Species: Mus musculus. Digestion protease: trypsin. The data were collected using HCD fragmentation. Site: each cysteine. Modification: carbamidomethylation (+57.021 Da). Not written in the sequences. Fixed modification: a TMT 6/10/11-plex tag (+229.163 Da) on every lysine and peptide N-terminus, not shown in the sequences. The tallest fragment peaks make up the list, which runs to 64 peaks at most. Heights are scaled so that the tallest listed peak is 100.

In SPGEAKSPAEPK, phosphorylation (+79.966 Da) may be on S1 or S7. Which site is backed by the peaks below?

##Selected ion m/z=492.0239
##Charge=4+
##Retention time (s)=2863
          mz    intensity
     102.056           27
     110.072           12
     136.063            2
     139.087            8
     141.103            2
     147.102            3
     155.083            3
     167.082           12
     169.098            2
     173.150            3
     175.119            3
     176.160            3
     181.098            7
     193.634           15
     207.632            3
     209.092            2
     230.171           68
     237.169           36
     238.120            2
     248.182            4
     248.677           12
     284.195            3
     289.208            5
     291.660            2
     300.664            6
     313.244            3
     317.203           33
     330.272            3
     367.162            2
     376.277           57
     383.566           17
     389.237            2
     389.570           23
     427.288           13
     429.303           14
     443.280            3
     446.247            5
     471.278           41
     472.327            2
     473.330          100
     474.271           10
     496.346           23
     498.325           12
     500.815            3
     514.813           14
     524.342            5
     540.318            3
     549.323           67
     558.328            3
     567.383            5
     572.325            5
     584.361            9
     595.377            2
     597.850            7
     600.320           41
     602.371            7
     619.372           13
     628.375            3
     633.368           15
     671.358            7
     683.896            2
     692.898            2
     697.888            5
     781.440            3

Modified at S7: SPGEAKS[Phospho]PAEPK. The site that agrees with b_1 at 317.203, b_3 at 471.278 and b_4 at 600.320 is S7 and not S1.

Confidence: firm
Peak annotations:
  102.06 imm(E)
  141.10 int. PA-CO
  155.08 int. PG
  169.10 int. PA
  230.17 whole tag
  237.17 y_2^2
  289.21 a_1
  317.20 b_1
  376.28 y_1
  429.30 int. AK
  443.28 a_3
  471.28 b_3
  473.33 y_2
  514.81 b_6^2
  549.32 b_7-H3PO4^2
  572.33 a_4
  584.36 y_3-H2O
  597.85 b_8-H3PO4^2
  600.32 b_4
  602.37 y_3
  633.37 b_9-H3PO4^2
  671.36 b_5
  697.89 b_10-H3PO4^2